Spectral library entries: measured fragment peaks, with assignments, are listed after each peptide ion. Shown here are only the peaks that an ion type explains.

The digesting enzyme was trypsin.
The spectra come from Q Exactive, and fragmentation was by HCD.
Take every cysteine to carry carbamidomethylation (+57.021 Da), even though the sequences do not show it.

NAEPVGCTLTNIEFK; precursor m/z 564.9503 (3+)
1) 120.081 | 61 = imm. F
2) 129.102 | 51 = y1-H2O
3) 130.086 | 26 = y1-NH3
4) 133.043 | 22 = imm. C(cam)
5) 147.113 | 57 = y1
6) 158.092 | 55 = a2
7) 169.061 | 37 = b2-NH3
8) 169.133 | 69 = int(PV-CO)
9) 186.087 | 78 = b2
10) 187.144 | 28 = int(TL-CO)
11) 197.128 | 42 = int(PV)
12) 200.139 | 16 = int(NI-CO)
13) 215.139 | 32 = int(TL)
14) 216.098 | 36 = int(TN)
15) 228.134 | 14 = int(NI)
16) 243.134 | 21 = int(IE)
17) 254.150 | 34 = int(PVG)
18) 294.181 | 79 = y2
19) 298.103 | 18 = b3-NH3
20) 315.130 | 58 = b3
21) 329.182 | 20 = int(LTN)
22) 405.213 | 34 = y3-H2O
23) 423.224 | 30 = y3
24) 458.224 | 14 = int(TNIE)
25) 511.251 | 15 = b5
26) 536.308 | 21 = y4
27) 650.351 | 33 = y5
28) 751.398 | 100 = y6
29) 864.481 | 24 = y7
30) 965.530 | 21 = y8
31) 1182.579 | 13 = y10
Conf.: very strong

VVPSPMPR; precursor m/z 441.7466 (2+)
1) 70.066 | 94 = imm. P
2) 72.081 | 100 = imm. V
3) 104.053 | 16 = imm. M
4) 171.149 | 73 = a2
5) 175.119 | 6 = y1
6) 199.144 | 22 = b2
7) 250.636 | 34 = y4++
8) 255.145 | 9 = y2-NH3
9) 272.171 | 8 = y2
10) 342.678 | 25 = y6++
11) 403.212 | 4 = y3
12) 500.264 | 69 = y4
13) 587.296 | 20 = y5
14) 684.349 | 46 = y6
Conf.: very strong

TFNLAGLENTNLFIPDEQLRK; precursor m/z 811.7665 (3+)
1) 183.149 | 6 = int(IP-CO)
2) 200.139 | 17 = y3-NH3++
3) 211.144 | 6 = int(IP)
4) 213.087 | 3 = int(PD)
5) 216.098 | 8 = int(NT)
6) 221.128 | 70 = a2
7) 228.134 | 14 = int(NL)
8) 242.149 | 5 = int(QL)
9) 249.123 | 33 = b2
10) 262.118 | 10 = int(FN)
11) 299.171 | 5 = int(NLA)
12) 303.213 | 4 = y2
13) 356.194 | 4 = int(NLAG)
14) 363.166 | 31 = b3
15) 375.202 | 5 = int(FNL)
16) 443.246 | 8 = y7++
17) 448.255 | 5 = a4
18) 476.250 | 8 = b4
19) 544.358 | 5 = y4
20) 673.398 | 20 = y5
21) 788.425 | 5 = y6
22) 868.455 | 6 = y7-NH3
23) 885.478 | 100 = y7
24) 998.562 | 22 = y8
25) 1145.631 | 27 = y9
26) 1258.714 | 8 = y10
27) 1259.716 | 8 = y10 isotope
28) 1372.758 | 7 = y11
29) 1373.760 | 9 = y11 isotope
30) 1473.807 | 3 = y12
31) 1474.807 | 5 = y12 isotope
Conf.: very strong